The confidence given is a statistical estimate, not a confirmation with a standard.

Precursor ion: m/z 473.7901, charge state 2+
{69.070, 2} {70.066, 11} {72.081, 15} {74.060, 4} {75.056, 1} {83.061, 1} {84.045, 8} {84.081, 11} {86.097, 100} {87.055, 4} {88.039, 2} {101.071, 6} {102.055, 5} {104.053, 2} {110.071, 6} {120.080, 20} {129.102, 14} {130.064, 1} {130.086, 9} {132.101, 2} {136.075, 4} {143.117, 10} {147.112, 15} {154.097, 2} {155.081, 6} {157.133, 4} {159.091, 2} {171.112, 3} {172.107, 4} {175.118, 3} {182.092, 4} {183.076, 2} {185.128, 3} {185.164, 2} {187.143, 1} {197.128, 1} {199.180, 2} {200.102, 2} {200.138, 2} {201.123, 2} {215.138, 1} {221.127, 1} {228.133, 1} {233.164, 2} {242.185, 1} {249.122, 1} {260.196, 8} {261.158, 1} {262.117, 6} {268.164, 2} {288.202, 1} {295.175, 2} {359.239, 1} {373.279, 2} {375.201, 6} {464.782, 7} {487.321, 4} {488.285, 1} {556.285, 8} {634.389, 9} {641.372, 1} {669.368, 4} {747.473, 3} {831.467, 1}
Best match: QAIFNILK
Match confidence: 0.99
Also possible: -
PTMs: none | Elemental formula: C45H75N11O11 | Precursor mass error: +0.9 ppm | Share of listed intensity explained: 73% | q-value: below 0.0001 | Taxon: Sparus aurata
Assignments: 84.045 [immonium Q-NH3]; 84.081 [immonium K-NH3]; 86.097 [immonium L/I]; 87.055 [immonium N]; 101.071 [a1]; 120.080 [immonium F]; 129.102 [y1-H2O]; 130.086 [y1-NH3]; 147.112 [y1]; 157.133 [AI-CO internal]; 172.107 [a2]; 182.092 [b2-H2O]; 183.076 [b2-NH3]; 185.128 [AI internal]; 200.102 [b2]; 200.138 [NI-CO internal]; 228.133 [NI internal]; 233.164 [IF-CO internal]; 242.185 [y2-H2O]; 260.196 [y2]; 261.158 [IF internal]; 262.117 [FN internal]; 295.175 [b3-H2O]; 373.279 [y3]; 375.201 [IFN internal]; 464.782 [precursor-H2O 2+]; 487.321 [y4]; 488.285 [IFNI internal]; 556.285 [b5-H2O]; 634.389 [y5]; 669.368 [b6-H2O]; 747.473 [y6]

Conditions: Sampled organism(s): Sparus aurata. Experimental condition: material: skin mucus; treatment: hypoxia. Digestion: trypsin. The data come from Q Exactive.